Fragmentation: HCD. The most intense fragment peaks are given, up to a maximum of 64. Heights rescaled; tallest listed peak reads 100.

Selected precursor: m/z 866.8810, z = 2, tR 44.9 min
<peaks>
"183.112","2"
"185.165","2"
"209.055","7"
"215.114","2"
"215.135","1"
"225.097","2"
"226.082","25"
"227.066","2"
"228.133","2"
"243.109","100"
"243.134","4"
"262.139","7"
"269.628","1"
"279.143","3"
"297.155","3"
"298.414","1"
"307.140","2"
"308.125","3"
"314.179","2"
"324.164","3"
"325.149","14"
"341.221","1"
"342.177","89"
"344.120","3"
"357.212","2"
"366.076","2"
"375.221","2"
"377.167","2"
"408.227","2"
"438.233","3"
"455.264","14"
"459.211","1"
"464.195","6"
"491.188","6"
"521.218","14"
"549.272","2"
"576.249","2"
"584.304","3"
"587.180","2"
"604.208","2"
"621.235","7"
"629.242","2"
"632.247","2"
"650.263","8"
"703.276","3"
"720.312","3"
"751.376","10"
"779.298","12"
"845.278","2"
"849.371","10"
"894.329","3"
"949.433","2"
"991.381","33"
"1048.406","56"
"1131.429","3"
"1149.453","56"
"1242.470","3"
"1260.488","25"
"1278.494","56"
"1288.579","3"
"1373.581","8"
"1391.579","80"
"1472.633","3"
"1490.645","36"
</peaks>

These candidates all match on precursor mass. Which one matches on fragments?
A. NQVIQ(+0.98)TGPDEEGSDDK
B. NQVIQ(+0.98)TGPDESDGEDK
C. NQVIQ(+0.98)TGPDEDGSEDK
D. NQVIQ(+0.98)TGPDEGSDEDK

A

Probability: 0.99
What each peak is: 215.114: a(2); 225.097: b(2)-H2O; 226.082: b(2)-NH3; 228.133: internal-QV; 243.109: b(2); 243.134: internal-IQ(+0.98); 262.139: y(2); 314.179: a(3); 324.164: b(3)-H2O; 325.149: b(3)-NH3; 342.177: b(3); 377.167: y(3); 438.233: b(4)-NH3; 455.264: b(4); 464.195: y(4); 521.218: y(5); 584.304: b(5); 632.247: y(6)-H2O; 650.263: y(6); 779.298: y(7); 894.329: y(8); 991.381: y(9); 1048.406: y(10); 1149.453: y(11); 1260.488: y(12)-H2O; 1278.494: y(12); 1373.581: y(13)-H2O; 1391.579: y(13); 1472.633: y(14)-H2O; 1490.645: y(14)